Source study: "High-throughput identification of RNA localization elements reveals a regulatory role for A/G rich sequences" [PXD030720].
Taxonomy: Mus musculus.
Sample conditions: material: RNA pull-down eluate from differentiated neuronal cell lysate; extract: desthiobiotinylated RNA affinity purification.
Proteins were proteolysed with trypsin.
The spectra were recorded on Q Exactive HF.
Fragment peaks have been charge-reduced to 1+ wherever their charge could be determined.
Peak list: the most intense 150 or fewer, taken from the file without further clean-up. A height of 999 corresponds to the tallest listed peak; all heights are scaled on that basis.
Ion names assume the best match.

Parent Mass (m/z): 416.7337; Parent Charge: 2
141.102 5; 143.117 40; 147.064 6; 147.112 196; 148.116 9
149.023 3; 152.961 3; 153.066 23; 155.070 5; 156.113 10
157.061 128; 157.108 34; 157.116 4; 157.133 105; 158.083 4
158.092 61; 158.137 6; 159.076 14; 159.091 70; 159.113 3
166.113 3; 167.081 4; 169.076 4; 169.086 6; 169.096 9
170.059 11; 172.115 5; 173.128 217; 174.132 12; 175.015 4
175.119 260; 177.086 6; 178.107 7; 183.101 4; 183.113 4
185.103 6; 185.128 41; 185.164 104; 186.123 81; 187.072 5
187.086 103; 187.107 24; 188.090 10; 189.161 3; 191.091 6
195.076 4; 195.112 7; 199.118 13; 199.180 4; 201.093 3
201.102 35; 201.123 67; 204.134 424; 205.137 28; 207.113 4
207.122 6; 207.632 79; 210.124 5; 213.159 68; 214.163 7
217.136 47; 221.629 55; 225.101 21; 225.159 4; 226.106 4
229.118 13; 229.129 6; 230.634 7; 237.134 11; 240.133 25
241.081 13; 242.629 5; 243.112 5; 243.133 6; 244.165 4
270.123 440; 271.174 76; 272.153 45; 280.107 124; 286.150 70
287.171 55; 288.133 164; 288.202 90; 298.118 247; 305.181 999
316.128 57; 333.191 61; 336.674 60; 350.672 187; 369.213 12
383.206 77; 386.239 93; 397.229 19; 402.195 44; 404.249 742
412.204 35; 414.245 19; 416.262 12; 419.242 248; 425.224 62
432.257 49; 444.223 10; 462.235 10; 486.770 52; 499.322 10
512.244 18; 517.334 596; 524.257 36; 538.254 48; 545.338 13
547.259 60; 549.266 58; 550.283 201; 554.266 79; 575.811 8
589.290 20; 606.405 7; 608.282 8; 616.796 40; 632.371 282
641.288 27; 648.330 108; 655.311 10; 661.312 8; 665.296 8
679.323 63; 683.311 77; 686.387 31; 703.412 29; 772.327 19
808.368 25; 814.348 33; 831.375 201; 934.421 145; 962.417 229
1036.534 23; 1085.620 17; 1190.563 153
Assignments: 147.112: y_1 | 204.134: y_2 | 305.181: y_3 | 404.249: y_4 | 517.334: y_5 | 703.412: y_6 | 316.128: b_2 | 186.123: y_2-H2O | 187.107: y_2-NH3 | 287.171: y_3-H2O | 386.239: y_4-H2O | 499.322: y_5-H2O | 686.387: y_6-NH3 | 298.118: b_2-H2O | 288.133: a_2 | 159.076: internal TG | 173.128: internal VT-CO | 183.113: internal VT-H2O | 185.164: internal IV-CO | 201.123: internal VT | 213.159: internal IV | 159.091: immonium W | 148.116: y_1 13C | 174.132: internal VT-CO 13C | 205.137: y_2 13C | 214.163: internal IV 13C
Match: EWIVTGK (0.99)
Modifications: none
Chemical formula: C39H61N9O11
Calculated mass: 831.4491 Da
Bonds covered: 6 of 6
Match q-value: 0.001
Source protein: Spermatogenesis-associated serine-rich protein 2 (Spats2, Q8K1N4)
Residues: 80-86
Observed mass: 831.453 Da
Order taken from the database: none